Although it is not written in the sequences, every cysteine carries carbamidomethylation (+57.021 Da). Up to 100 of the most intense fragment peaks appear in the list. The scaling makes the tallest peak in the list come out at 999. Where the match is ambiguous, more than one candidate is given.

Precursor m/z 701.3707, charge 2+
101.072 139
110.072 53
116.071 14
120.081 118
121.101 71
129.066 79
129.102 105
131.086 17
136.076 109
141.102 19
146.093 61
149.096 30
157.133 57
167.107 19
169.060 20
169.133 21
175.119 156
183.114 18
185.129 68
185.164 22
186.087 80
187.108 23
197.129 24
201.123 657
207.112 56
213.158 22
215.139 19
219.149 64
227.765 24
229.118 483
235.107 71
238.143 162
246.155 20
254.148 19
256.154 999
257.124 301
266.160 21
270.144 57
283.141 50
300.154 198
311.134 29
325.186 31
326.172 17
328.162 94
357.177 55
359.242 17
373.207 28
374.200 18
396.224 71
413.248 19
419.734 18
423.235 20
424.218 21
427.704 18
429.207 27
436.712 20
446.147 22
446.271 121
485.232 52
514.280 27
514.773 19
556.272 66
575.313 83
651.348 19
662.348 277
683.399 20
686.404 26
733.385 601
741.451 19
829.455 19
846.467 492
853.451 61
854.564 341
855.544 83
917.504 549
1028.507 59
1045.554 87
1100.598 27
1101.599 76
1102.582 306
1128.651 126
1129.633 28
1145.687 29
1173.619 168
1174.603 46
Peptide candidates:
#1 DIAGQALASESLAR (confident, 99%)
Modifications: none; Elemental formula: C58H100N18O22; Precursor error: +0.6 ppm; Intensity explained: 59%; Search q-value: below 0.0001; From protein: Acyltransferase (MXAN_4028, Q1D566); Organism: Myxococcus xanthus; Precursor neutral mass: 1400.727 Da; Residues the ladder does not order: D1-I2
Labelled peaks:
* 201.12 = a2
* 733.39 = y7
* 917.50 = y9
* 846.47 = y8
* 229.12 = b2
* 1102.58 = y11
* 257.12 = int. AGQ
* 662.35 = y6
* 300.15 = b3
* 1173.62 = y12
* 175.12 = y1
* 101.07 = Q immonium
* 446.27 = y4
* 328.16 = int. AGQA
* 1045.55 = y10
* 575.31 = y5
* 186.09 = int. GQ
* 129.07 = int. AG
* 185.13 = int. IA
* 556.27 = b6
* 157.13 = int. IA-CO
* 357.18 = b4
* 485.23 = b5
* 514.28 = y10-H2O++
* 246.16 = y2
* 651.35 = b7-H2O
* 514.77 = y10-NH3++
* 359.24 = y3

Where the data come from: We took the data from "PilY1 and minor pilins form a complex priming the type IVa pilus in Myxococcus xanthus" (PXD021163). Organism(s): Myxococcus xanthus DK 1622. The sample: strain: DK1622 derivative. Cleavage enzyme: trypsin. The instrument used was Q Exactive.